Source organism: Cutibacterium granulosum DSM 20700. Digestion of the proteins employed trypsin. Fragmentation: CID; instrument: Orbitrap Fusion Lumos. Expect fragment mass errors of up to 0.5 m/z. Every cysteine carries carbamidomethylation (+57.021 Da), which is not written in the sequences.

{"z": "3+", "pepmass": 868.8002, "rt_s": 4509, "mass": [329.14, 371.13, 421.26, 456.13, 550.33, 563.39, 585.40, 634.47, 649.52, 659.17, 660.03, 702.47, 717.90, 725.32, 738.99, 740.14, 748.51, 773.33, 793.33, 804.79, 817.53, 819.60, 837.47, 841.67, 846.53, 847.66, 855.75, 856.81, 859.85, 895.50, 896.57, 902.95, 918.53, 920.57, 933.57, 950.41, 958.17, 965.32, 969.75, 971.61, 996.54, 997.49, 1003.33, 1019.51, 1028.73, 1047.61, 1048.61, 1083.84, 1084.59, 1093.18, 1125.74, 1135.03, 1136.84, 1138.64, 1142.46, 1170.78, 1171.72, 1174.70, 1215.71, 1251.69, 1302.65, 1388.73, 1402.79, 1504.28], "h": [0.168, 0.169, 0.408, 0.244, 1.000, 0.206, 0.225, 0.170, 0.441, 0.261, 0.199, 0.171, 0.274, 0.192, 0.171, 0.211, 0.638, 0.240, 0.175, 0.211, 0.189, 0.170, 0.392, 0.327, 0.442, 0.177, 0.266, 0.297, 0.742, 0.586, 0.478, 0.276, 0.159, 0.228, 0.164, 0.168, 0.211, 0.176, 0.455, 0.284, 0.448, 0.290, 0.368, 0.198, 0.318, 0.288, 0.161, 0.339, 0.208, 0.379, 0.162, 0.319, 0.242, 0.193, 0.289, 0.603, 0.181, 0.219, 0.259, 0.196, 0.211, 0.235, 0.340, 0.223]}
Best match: VSGGLHGVGSSVVNALSSTFVVEVFR
Posterior probability: 90%
Molecular formula: C116H186N32O36 | Share of listed intensity explained: 38% | Bond coverage: 10 of 25 | Source protein: DNA gyrase subunit B (gyrB, A0A9X5R029) | Species: Cutibacterium granulosum | Observed mass: 2603.379 Da
Identified fragments: 421.26 -> y3; 550.33 -> y4; 649.52 -> y5; 748.51 -> y6; 895.50 -> y7; 996.54 -> y8; 1170.78 -> y10; 1136.84 -> b13; 717.90 -> b16²⁺; 855.75 -> b19²⁺; 1142.46 -> b24²⁺; 1215.71 -> b25²⁺; 846.53 -> b19-H2O²⁺; 969.75 -> b21-H2O²⁺; 1083.84 -> y9 or b23-H2O²⁺; 997.49 -> y8 13C; 1171.72 -> y10 13C